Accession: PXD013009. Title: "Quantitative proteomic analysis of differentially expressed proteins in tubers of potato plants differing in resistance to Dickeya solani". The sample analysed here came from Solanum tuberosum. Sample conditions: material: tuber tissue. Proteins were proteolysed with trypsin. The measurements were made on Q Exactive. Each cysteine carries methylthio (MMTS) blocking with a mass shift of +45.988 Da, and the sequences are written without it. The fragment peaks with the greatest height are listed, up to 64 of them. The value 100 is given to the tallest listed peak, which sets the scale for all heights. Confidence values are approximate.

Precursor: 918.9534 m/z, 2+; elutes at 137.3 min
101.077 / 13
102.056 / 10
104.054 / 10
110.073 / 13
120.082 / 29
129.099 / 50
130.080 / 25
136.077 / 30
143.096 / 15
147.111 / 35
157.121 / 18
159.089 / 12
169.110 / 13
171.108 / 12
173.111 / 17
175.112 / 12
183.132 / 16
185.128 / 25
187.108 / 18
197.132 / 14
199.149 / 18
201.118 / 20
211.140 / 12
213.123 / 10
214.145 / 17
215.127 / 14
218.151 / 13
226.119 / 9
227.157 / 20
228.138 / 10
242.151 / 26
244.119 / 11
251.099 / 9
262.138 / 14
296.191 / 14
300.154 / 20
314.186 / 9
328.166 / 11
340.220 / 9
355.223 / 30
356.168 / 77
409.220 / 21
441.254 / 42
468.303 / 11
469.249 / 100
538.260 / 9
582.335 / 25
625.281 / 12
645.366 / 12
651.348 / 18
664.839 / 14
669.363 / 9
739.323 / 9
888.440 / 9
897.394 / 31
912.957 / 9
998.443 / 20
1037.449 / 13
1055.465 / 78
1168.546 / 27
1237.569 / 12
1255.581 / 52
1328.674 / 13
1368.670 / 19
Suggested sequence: [-17.0265]-QMLLLSLGTGTNSEFDK
ID confidence: 99%
Mods: cyclisation to pyroglutamate on the N-terminus; Monoisotopic mass: 1835.8975 Da; Precursor mass error: -2.9 ppm; Intensity explained: 49%; Neutral mass: 1835.892 Da
Identified fragments: 147.11 -> y1 | 262.14 -> y2 | 625.28 -> y5 | 739.32 -> y6 | 897.39 -> y8 | 998.44 -> y9 | 1055.47 -> y10 | 1168.55 -> y11 | 1255.58 -> y12 | 1368.67 -> y13 | 356.17 -> b3 | 469.25 -> b4 | 582.34 -> b5 | 669.36 -> b6 | 1037.45 -> y10-H2O | 1237.57 -> y12-H2O | 651.35 -> b6-H2O | 328.17 -> a3 | 441.25 -> a4 | 102.06 -> imm(E) | 104.05 -> imm(M) | 120.08 -> imm(F)